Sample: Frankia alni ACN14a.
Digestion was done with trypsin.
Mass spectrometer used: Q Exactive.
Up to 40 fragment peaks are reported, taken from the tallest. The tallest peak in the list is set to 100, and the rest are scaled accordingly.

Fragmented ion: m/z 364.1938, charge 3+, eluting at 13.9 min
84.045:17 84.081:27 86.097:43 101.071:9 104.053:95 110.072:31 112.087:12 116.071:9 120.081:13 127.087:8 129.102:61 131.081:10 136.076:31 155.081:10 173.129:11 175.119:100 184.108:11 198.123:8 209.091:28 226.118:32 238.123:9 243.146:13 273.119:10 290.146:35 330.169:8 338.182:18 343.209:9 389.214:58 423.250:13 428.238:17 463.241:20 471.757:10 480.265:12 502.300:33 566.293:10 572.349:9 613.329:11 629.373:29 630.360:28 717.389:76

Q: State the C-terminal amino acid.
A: That is arginine (R).

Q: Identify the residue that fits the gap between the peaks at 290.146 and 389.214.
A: The difference is 99.068, which corresponds to valine (V), residue mass 99.068.

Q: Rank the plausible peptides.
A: MNKSQLVDR
Estimated confidence: 0.99

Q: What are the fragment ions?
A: immonium Q-NH3 84.045 | immonium K-NH3 84.081 | immonium L/I 86.097 | immonium Q 101.071 | immonium M 104.053 | immonium R-NH3 112.087 | y_1 175.119 | internal-NK 243.146 | y_2-NH3 273.119 | y_2 290.146 | y_3 389.214 | y_7 2+ 423.250 | y_8-NH3 2+ 471.757 | y_8 2+ 480.265 | y_4 502.300 | y_5-NH3 613.329 | y_5 630.360 | y_6 717.389

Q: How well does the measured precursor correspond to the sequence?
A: Theory gives m/z 364.1940; the error is then -0.5 ppm.

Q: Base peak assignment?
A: Identity of m/z 175.119: y_1 - the last residue (R), charge 1+.

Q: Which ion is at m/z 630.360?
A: mz=630.360; ion=y_5; description=the last 5 residues (QLVDR), charge 1+